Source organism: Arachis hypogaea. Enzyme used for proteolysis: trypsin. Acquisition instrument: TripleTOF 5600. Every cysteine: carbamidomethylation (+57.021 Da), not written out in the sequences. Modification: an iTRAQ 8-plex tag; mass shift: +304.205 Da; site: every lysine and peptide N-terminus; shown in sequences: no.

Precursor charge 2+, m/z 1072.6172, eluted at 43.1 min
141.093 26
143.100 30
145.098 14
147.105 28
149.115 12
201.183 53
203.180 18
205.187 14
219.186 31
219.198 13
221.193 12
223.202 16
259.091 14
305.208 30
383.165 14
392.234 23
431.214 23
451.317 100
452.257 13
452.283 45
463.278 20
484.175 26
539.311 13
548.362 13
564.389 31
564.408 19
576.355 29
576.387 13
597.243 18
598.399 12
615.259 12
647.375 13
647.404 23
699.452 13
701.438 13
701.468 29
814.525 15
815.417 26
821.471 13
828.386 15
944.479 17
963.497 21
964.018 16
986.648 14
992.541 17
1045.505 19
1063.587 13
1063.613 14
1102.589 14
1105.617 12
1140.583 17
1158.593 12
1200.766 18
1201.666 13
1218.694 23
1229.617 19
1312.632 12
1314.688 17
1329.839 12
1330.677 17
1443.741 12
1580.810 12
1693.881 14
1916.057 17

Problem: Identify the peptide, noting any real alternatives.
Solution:
#1 FSFEETIATLHLK: 99%

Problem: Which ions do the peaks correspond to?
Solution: 451.317 y1+ | 564.408 y2+ | 701.468 y3+ | 986.648 y6+ | 1200.766 y8+ | 452.283 b1+ | 539.311 b2+ | 815.417 b4+ | 944.479 b5+ | 1045.505 b6+ | 1158.593 b7+ | 1229.617 b8+ | 1330.677 b9+ | 1443.741 b10+ | 1580.810 b11+ | 1693.881 b12+ | 1140.583 b7-H2O+ | 1063.613 p-H2O++

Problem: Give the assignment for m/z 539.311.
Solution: m/z 539.311 is labelled b2+, which refers to the first 2 residues (FS), charge 1+.

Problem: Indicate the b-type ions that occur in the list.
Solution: b1, b2, b4, b5, b6, b7, b8, b9, b10, b11 and b12.

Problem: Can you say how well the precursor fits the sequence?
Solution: By calculation the m/z is 1072.6142, which means an error of +2.8 ppm.

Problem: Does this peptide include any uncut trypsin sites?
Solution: It has none.